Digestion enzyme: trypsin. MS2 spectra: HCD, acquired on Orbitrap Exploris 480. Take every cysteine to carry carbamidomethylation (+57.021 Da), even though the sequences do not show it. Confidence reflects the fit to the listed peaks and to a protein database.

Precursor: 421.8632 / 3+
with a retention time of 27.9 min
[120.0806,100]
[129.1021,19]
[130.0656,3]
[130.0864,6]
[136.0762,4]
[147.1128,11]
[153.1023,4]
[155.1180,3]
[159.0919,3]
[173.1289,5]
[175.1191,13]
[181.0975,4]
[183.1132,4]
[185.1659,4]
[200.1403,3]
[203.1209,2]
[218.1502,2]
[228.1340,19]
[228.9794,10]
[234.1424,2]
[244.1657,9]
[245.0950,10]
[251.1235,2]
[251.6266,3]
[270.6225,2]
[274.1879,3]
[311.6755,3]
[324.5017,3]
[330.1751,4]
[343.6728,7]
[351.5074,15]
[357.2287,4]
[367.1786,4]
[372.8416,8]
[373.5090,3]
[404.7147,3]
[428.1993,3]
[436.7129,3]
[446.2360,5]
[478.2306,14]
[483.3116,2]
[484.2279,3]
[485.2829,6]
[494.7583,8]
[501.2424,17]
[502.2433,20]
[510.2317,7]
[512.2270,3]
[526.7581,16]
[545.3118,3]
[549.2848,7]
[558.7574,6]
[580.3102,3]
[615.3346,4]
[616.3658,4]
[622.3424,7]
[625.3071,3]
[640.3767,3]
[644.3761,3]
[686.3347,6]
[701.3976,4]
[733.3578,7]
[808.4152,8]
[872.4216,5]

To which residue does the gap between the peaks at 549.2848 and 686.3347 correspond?
Peak-to-peak difference 137.0499; matches histidine (H), residue mass 137.0589.

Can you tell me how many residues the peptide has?
Residues: 9.

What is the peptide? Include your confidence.
FPM(+15.99)WHQM(+15.99)VR
Chance of being right: 99%

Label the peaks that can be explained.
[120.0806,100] immonium F
[129.1021,19] none
[130.0656,3] none
[130.0864,6] none
[136.0762,4] none
[147.1128,11] none
[153.1023,4] none
[155.1180,3] none
[159.0919,3] immonium W
[173.1289,5] none
[175.1191,13] y1
[181.0975,4] none
[183.1132,4] none
[185.1659,4] none
[200.1403,3] none
[203.1209,2] none
[218.1502,2] none
[228.1340,19] none
[228.9794,10] none
[234.1424,2] none
[244.1657,9] none
[245.0950,10] none
[251.1235,2] none
[251.6266,3] none
[270.6225,2] none
[274.1879,3] y2
[311.6755,3] y5-CH4SO++
[324.5017,3] none
[330.1751,4] none
[343.6728,7] y5++
[351.5074,15] none
[357.2287,4] none
[367.1786,4] none
[372.8416,8] y8+++
[373.5090,3] none
[404.7147,3] y6-CH4SO++
[428.1993,3] y6-NH3++
[436.7129,3] y6++
[446.2360,5] none
[478.2306,14] y7-CH4SO++
[483.3116,2] none
[484.2279,3] none
[485.2829,6] y4-CH4SO
[494.7583,8] none
[501.2424,17] none
[502.2433,20] none
[510.2317,7] y7++
[512.2270,3] internal-HQM(+15.99)V
[526.7581,16] y8-CH4SO++
[545.3118,3] none
[549.2848,7] y4
[558.7574,6] y8++
[580.3102,3] none
[615.3346,4] none
[616.3658,4] none
[622.3424,7] y5-CH4SO
[625.3071,3] none
[640.3767,3] none
[644.3761,3] none
[686.3347,6] y5
[701.3976,4] none
[733.3578,7] none
[808.4152,8] none
[872.4216,5] y6